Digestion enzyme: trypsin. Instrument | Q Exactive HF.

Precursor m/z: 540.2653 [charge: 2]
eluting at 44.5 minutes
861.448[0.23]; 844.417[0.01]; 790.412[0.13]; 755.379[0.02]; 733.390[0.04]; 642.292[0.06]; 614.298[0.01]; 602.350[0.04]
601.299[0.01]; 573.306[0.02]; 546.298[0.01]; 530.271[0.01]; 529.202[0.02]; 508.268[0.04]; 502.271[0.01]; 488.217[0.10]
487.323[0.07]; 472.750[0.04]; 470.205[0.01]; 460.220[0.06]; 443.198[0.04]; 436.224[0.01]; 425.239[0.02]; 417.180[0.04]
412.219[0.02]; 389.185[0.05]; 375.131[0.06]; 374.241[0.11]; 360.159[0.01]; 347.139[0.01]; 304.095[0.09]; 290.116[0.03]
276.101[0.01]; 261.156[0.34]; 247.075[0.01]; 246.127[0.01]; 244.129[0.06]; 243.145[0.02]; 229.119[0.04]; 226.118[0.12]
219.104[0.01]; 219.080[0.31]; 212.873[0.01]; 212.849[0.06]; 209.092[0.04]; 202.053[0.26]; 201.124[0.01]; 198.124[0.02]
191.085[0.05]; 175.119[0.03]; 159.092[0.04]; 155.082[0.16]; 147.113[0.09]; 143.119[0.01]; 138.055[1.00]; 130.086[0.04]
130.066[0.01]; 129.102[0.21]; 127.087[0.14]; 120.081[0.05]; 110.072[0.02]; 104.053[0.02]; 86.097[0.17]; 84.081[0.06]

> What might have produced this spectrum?
AM[+15.9949]AGMDLINK - 99%

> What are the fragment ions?
* 261.156 = y(2)
* 219.080 = b(2)
* 861.448 = y(8)
* 129.102 = y(1)-H2O
* 86.097 = Imm-L/I
* 155.082 = b(2)-CH4SO
* 790.412 = y(7)
* 226.118 = b(3)-CH4SO
* 374.241 = y(3)
* 147.113 = y(1)
* 304.095 = int GMD
* 487.323 = y(4)
* 84.081 = Imm-K-NH3
* 244.129 = y(2)-NH3
* 375.131 = int AGMD
* 642.292 = b(7)-CH4SO
* 191.085 = a(2)
* 508.268 = prec-CH4SO++
* 417.180 = int GMDL
* 602.350 = y(5)
* 130.086 = y(1)-NH3
* 733.390 = y(6)
* 290.116 = b(3)
* 755.379 = b(8)-CH4SO
* 104.053 = Imm-M
* 243.145 = y(2)-H2O
* 360.159 = int MDL
* 276.101 = int M[+15.9949]AG
* 347.139 = b(4)
* 844.417 = y(8)-NH3

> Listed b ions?
b2, b3 and b4.

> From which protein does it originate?
Vitellogenin domain-containing protein (DPMN_192633, A0A9D4BFA6), residues 853 to 862.